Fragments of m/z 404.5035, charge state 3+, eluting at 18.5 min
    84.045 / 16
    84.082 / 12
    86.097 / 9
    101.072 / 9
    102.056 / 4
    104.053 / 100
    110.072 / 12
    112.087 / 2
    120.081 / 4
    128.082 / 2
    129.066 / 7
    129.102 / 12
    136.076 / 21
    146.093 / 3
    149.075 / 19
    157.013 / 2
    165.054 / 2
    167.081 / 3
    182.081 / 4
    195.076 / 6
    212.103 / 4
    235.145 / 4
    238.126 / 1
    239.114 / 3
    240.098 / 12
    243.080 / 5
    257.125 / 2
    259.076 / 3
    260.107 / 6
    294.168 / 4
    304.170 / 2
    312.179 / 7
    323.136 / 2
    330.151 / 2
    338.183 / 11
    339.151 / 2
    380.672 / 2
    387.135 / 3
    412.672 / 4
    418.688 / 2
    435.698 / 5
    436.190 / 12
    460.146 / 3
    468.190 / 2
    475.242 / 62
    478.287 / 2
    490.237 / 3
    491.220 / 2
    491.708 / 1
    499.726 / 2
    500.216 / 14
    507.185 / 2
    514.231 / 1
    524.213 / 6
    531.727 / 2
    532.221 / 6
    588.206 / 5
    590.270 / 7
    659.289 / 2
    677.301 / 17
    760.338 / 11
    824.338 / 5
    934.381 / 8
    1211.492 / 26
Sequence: MQQM(+15.99)SDHRY
How sure: confident, 99%
Modifications: oxidation on M4; Bond coverage: 7 of 8; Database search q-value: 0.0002; Organism: Homo sapiens; Order taken from the database: M1-Q2
Fragment annotation: 84.045 immonium Q-NH3 | 101.072 immonium Q | 104.053 immonium M | 110.072 immonium H | 112.087 immonium R-NH3 | 136.076 immonium Y | 182.081 y1+ | 238.126 y3++ | 243.080 b2-NH3+ | 257.125 internal-QQ | 260.107 b2+ | 294.168 internal-HR | 330.151 y5-H2O++ | 338.183 y2+ | 339.151 y5++ | 380.672 y6-CH4SO++ | 412.672 y6++ | 468.190 y7-NH3++ | 475.242 y3+ | 531.727 y8-H2O++ | 532.221 y8-NH3++ | 590.270 y4+ | 659.289 y5-H2O+ | 677.301 y5+ | 760.338 y6-CH4SO+ | 824.338 y6+ | 934.381 y7-H2O+ | 1211.492 parent+

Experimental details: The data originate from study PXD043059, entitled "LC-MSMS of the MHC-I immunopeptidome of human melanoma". Taxonomy: Homo sapiens. Recorded for this sample: extract: MHC class I immunoprecipitated peptides. Digestion enzyme: none used. Data acquired on orbitrap.